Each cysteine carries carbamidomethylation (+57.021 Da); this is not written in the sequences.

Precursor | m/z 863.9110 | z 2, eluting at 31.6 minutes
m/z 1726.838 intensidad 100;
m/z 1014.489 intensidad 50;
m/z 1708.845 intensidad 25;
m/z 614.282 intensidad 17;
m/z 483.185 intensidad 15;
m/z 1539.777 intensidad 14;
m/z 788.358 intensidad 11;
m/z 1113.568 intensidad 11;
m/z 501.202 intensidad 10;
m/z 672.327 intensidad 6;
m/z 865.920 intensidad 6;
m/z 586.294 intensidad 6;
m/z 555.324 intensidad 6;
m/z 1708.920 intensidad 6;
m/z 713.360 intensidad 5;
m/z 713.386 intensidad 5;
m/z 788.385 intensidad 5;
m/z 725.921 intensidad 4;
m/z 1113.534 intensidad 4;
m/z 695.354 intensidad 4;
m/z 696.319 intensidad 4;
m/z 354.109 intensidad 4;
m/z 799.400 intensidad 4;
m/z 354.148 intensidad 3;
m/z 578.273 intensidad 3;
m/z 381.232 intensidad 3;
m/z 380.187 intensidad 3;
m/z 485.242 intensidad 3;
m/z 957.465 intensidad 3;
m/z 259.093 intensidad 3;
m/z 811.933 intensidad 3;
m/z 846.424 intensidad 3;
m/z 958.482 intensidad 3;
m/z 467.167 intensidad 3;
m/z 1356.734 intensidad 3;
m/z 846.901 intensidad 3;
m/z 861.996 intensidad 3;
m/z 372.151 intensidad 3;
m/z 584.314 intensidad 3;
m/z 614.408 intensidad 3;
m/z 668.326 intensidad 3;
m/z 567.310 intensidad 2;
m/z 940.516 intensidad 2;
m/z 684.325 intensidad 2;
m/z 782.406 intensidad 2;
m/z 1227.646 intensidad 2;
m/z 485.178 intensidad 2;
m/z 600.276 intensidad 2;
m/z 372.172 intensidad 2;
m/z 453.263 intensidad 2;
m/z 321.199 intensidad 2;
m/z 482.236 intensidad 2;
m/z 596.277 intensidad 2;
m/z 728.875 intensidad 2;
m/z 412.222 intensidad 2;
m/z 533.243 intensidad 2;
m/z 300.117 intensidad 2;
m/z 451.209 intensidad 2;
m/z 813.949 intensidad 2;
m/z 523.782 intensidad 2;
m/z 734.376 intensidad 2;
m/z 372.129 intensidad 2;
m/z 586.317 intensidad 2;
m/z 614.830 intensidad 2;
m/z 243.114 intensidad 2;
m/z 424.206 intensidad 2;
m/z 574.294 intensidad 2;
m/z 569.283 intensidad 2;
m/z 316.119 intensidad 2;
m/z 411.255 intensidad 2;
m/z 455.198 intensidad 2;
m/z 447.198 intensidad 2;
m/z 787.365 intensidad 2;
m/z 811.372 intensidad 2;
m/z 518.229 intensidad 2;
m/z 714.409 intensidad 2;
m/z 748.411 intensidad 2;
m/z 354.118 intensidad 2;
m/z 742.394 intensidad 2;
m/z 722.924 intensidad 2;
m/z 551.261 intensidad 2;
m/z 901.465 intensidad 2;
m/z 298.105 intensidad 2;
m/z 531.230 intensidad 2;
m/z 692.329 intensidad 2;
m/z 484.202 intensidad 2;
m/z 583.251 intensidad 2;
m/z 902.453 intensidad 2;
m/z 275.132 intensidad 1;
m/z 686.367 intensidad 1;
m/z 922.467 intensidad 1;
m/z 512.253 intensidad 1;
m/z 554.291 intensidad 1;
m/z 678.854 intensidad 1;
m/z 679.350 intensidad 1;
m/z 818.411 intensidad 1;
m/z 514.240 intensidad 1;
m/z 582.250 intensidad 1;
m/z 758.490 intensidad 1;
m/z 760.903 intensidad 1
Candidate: EGGQELVGGLDCTVHR - 99%
Chemical formula: C70H115N23O26S
Theoretical neutral mass: 1725.8104 Da
Error: -1.7 ppm
Matched intensity: 49%
Protein match: Probable pyridoxal 5'-phosphate synthase subunit PDX2 (PDX2, Q8LAD0)
Protein positions: 93-108
Explained peaks:
411.255 y3
672.327 y5
787.365 y6
957.465 y8
1014.489 y9
1113.534 y10
799.400 y15^2
372.151 b4
501.202 b5
614.282 b6
713.360 b7
354.148 b4-H2O
483.185 b5-H2O
596.277 b6-H2O
695.354 b7-H2O
696.319 b7-NH3
922.467 b10-H2O
1726.838 precursor

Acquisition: Derived from Arabidopsis thaliana. Recorded for this sample: material: seedlings; time: 10 days; extract: anti-GFP immunoprecipitation. Protease: trypsin. Acquired on timsTOF Pro with CID.